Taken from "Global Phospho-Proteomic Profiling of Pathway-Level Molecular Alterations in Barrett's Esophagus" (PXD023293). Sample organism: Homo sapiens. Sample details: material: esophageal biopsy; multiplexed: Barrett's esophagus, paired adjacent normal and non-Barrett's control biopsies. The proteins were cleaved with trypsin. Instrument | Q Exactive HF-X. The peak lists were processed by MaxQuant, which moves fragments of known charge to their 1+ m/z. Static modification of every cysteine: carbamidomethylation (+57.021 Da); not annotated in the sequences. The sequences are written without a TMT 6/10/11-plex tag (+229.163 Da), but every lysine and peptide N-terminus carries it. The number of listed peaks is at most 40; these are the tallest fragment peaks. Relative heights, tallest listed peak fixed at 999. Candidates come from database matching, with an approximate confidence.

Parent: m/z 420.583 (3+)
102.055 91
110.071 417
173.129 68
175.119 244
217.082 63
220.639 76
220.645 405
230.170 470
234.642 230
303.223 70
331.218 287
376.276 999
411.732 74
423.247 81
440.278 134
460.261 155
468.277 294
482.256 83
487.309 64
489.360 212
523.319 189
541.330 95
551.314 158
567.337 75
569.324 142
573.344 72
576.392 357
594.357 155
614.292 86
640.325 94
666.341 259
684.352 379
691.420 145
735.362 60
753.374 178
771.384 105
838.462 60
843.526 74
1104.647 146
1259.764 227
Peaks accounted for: 110.071 immonium H; 217.082 internal-TD; 230.170 intact tag; 234.642 b2^2; 303.223 a1; 331.218 b1; 376.276 y1; 440.278 a2; 468.277 b2; 489.360 y2; 541.330 a3; 551.314 b3-H2O; 569.324 b3; 576.392 y3; 666.341 b4-H2O; 684.352 b4; 691.420 y4; 753.374 b5-H2O; 771.384 b5
Matches:
1. THTDSIK, almost certain, 99%
Chemical formula: C49[13C]8H96N12[15N]2O17
Cleavages seen: 6 of 6
Species: Homo sapiens
Residues whose order the peaks leave open: none